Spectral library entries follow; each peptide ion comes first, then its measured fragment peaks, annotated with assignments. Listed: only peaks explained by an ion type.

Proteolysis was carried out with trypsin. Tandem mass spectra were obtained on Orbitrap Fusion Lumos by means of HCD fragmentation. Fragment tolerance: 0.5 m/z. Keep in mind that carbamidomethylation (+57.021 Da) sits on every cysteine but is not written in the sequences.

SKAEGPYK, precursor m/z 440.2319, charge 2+
198.09; 57 b2-H2O
216.16; 136 b2
287.25; 60 b3
310.19; 52 y2
396.60; 132 y7^2
407.32; 106 y3
408.13; 34 y3 13C
431.40; 94 prec-H2O^2
464.32; 282 y4
465.31; 84 y4 13C
473.32; 62 b5
575.29; 38 y5-H2O
593.37; 187 y5
594.39; 45 y5 13C
646.36; 61 y6-H2O
664.37; 999 y6
665.31; 385 y6 13C
733.49; 48 b7
How sure: 99%